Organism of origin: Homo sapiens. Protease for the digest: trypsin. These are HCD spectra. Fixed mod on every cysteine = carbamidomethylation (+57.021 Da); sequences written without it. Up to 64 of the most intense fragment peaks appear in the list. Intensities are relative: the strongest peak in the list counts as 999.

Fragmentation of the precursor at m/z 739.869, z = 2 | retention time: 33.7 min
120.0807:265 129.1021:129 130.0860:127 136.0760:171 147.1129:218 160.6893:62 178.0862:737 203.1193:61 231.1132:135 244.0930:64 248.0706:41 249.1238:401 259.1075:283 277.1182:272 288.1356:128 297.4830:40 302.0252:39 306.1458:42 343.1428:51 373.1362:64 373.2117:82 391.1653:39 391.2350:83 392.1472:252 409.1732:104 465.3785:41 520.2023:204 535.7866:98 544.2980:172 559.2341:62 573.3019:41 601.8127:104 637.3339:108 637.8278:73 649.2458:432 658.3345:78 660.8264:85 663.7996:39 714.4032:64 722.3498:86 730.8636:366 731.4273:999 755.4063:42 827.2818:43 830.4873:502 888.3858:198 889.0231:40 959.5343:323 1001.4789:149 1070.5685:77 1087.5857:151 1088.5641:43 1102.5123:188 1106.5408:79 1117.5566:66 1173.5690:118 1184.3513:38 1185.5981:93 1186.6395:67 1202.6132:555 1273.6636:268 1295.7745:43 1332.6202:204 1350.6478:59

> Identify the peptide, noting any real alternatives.
(ac)-YADQEVPRSPFK
Confidence: 99%

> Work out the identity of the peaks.
F immonium 120.0807, y1-18 129.1021, y1-17 130.0860, Y immonium 136.0760, y1 147.1129, a1 178.0862, int DQ 244.0930, a2 249.1238, b2-18 259.1075, b2 277.1182, int DQE 373.1362, y3 391.2350, b3 392.1472, b4 520.2023, y9-17^2 535.7866, y9^2 544.2980, y10^2 601.8127, y11^2 637.3339, b5 649.2458, y6-17 714.4032, precursor-18^2 730.8636, y6 731.4273, y7 830.4873, y8 959.5343, b8 1001.4789, y9-17 1070.5685, y9 1087.5857, y10-17 1185.5981, y10 1202.6132, y11 1273.6636, b11 1332.6202